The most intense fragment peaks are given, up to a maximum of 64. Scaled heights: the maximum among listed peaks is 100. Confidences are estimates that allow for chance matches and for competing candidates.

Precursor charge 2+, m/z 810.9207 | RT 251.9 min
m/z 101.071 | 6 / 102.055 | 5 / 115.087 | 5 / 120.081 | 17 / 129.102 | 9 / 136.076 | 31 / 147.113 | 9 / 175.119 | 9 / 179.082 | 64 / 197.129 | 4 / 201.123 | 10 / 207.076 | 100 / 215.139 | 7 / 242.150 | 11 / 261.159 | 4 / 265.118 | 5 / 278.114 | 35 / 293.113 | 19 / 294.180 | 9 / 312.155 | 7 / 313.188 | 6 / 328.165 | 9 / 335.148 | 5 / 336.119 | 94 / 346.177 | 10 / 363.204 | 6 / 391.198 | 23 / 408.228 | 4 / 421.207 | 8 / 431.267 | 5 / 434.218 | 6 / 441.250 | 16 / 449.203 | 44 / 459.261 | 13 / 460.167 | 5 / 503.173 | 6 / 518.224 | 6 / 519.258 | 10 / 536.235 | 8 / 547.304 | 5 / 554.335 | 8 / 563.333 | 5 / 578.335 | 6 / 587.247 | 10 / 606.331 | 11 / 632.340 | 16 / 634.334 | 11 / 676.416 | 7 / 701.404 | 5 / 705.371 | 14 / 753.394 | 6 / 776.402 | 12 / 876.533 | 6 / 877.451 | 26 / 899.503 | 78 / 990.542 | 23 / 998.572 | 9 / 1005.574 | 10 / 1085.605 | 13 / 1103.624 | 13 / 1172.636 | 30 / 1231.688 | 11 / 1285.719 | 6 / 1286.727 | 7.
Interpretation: (+43.01)-YEISSVPTFLFFK
How sure: 99%
Elemental formula: C80H113N15O21
Precursor mass error: +2.0 ppm
Bond coverage: 11 of 12
Protein's organism: Homo sapiens
Precursor neutral mass: 1619.827 Da
Stretches of unproven order: P7-T8
Annotation:
- 102.055: imm E
- 120.081: imm F
- 129.102: y1-H2O+
- 136.076: imm Y
- 147.113: y1+
- 179.082: a1+
- 197.129: int(VP)
- 201.123: int(IS)
- 207.076: b1+
- 261.159: int(FL)
- 294.180: y2+
- 328.165: int(PTF-H2O)
- 336.119: b2+
- 346.177: int(PTF)
- 408.228: int(FLF)
- 421.207: a3+
- 441.250: y3+
- 449.203: b3+
- 459.261: int(PTFL)
- 518.224: b4-H2O+
- 536.235: b4+
- 554.335: y4+
- 606.331: int(PTFLF)
- 701.404: y5+
- 753.394: int(PTFLFF)
- 899.503: y7+
- 998.572: y8+
- 1085.605: y9+
- 1172.636: y10+
- 1285.719: y11+
- 1286.727: y11+ isotope

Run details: This sample is of Homo sapiens origin. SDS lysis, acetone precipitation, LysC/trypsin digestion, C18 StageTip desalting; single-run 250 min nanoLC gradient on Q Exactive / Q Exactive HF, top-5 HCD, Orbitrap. Experimental condition: material: cell line; strain: SNU119. The protein sample was treated with trypsin for digestion. Note that fragmentation was by HCD.